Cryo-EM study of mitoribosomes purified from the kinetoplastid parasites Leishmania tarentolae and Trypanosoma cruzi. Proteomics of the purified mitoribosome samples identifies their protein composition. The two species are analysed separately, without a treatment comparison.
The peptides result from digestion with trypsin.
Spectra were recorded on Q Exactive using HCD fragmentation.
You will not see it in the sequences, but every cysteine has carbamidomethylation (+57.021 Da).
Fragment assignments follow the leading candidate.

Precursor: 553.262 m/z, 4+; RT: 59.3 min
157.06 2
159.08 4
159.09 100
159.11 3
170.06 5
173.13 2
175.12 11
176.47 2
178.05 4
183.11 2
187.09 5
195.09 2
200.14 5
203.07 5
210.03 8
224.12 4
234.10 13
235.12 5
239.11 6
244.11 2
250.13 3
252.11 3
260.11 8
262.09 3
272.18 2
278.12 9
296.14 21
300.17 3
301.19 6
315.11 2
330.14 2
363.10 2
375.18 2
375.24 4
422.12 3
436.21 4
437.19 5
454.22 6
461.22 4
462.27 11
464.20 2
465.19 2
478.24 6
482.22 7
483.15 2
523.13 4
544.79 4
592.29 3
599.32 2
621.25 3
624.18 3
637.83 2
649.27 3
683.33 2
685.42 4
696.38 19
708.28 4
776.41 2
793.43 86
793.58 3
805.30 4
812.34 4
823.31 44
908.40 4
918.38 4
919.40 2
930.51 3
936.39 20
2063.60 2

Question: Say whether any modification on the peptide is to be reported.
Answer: No, there is none to report.

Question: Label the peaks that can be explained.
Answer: immonium W 159.09, y7 793.43, b7 823.31, int. GTH 296.14, b8 936.39, y6 696.38, y4 462.27, y1 175.12, int. GTH-H2O 278.12, int. WGTH 482.22, b3 301.19, int. TH 239.11, b2 200.14, int. SD 203.07, int. HP 235.12, b4 461.22, b7-H2O 805.30, a8 908.40, b6 708.28, b8-H2O 918.38, int. CCSD 523.13, y10^2 544.79, int. GT 159.08, y3 375.24, int. TC 262.09, y5^2 300.17, b5 621.25, int. TCC 422.12, int. CSD 363.10, y5 599.32, int. WG 244.11, y7-NH3 776.41, y11^2 637.83, b2-NH3 183.11

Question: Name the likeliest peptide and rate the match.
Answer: KATCCSDLWGTHPPHSTVR (near certain)

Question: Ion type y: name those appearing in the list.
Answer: y1, y3, y4, y5, y6, y7, y10 and y11.